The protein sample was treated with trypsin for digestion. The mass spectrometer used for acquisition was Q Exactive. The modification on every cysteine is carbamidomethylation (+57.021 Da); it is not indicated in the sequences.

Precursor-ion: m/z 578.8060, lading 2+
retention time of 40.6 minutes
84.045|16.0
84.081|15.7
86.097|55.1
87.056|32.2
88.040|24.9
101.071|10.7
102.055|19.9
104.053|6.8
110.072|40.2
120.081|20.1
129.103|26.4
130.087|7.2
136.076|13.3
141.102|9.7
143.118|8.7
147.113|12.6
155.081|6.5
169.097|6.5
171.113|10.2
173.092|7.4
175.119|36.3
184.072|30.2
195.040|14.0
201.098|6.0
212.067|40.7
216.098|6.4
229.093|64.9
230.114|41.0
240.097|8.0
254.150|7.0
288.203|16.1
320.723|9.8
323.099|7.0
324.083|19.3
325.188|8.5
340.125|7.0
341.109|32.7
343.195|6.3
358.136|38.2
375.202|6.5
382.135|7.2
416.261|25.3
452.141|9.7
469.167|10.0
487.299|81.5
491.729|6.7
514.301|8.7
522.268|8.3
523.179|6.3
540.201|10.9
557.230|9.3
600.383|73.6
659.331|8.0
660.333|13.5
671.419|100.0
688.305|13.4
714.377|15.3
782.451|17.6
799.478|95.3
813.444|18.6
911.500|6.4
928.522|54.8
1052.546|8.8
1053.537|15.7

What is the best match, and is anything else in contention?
{"NNEQALAQLR": 0.99}

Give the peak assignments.
84.045: imm E-H2O
86.097: imm L/I
87.056: a_1
101.071: imm Q
102.055: imm E
175.119: y_1
201.098: a_2
212.067: b_2-NH3
229.093: b_2
288.203: y_2
340.125: b_3-H2O
341.109: b_3-NH3
358.136: b_3
416.261: y_3
469.167: b_4-NH3
487.299: y_4
540.201: b_5-NH3
557.230: b_5
600.383: y_5
671.419: y_6
782.451: y_7-NH3
799.478: y_7
911.500: y_8-NH3
928.522: y_8

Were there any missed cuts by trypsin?
None were missed.